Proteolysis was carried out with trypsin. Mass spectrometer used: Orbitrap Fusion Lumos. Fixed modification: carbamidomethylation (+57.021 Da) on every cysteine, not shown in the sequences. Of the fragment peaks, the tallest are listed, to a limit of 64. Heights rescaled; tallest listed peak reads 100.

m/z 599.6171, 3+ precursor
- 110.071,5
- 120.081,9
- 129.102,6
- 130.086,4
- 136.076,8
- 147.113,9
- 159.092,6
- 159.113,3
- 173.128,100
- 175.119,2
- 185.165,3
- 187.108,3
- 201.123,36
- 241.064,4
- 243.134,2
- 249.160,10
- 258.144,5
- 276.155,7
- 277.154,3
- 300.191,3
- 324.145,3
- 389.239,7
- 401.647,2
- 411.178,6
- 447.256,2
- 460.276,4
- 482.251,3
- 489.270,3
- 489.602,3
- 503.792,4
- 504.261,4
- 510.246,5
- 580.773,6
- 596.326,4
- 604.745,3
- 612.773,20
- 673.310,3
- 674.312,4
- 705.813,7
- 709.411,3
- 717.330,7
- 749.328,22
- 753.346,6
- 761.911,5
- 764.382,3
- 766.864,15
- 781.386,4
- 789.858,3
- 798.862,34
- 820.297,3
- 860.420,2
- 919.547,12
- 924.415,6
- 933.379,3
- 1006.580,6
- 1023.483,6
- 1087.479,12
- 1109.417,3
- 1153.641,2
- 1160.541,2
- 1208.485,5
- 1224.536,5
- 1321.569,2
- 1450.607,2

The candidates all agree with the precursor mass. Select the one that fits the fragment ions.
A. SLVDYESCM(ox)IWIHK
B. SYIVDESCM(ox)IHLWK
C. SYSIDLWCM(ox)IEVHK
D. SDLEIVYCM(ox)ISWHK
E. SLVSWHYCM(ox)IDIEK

E
b and y ions matched to peaks: 5 for A, 2 for B, 1 for C, 1 for D and 14 for E.

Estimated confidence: confident
Peak annotations: 110.07 -> imm H, 129.10 -> y1-H2O, 130.09 -> y1-NH3, 136.08 -> imm Y, 147.11 -> y1, 159.09 -> imm W, 159.11 -> int. VS-CO, 173.13 -> a2, 187.11 -> int. VS, 201.12 -> b2, 243.13 -> int. IE, 258.14 -> y2-H2O, 276.16 -> y2, 300.19 -> b3, 324.15 -> int. WH, 389.24 -> y3, 411.18 -> int. SWH, 504.26 -> y4, 510.25 -> int. VSWH, 580.77 -> y9-CH4SO^2+, 612.77 -> y9^2+, 705.81 -> y10^2+, 717.33 -> y11-CH4SO^2+, 749.33 -> y11^2+, 764.38 -> y6, 766.86 -> y12-CH4SO^2+, 789.86 -> y12-H2O^2+, 798.86 -> y12^2+, 860.42 -> y7-CH4SO, 924.42 -> y7, 1023.48 -> y8-CH4SO, 1087.48 -> y8, 1160.54 -> y9-CH4SO, 1224.54 -> y9